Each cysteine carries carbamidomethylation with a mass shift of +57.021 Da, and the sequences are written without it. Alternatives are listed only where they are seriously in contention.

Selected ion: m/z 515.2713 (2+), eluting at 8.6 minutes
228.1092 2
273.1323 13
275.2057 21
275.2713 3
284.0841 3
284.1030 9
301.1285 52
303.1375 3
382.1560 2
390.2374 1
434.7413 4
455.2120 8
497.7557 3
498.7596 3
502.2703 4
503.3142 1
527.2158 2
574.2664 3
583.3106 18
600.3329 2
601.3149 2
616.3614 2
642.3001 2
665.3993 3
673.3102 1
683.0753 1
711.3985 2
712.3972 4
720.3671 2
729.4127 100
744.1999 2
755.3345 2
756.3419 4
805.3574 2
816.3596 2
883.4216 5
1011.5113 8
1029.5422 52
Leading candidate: YHPELDKK
Confidence in the match: 0.99
Molecular formula: C47H72N12O14
Precursor mass error: -1.0 ppm
Matched intensity: 60%
Bond coverage: 5 of 7
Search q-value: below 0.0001
Taxon: Flavobacterium johnsoniae
Stretches of unproven order: Y1-H2, P3-E4
Fragment ions:
y2	275.2057
y3	390.2374
y4	503.3142
y6	729.4127
b2	301.1285
b4	527.2158
b6	755.3345
b7	883.4216
y6-H2O	711.3985
y6-NH3	712.3972
a2	273.1323
PELD internal	455.2120

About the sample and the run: The sample under study is from Flavobacterium johnsoniae. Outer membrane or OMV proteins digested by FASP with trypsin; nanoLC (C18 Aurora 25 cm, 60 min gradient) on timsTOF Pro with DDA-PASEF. Sample details: medium: CYE medium. Peptides were generated by digestion with trypsin. The peptides were measured on timsTOF Pro.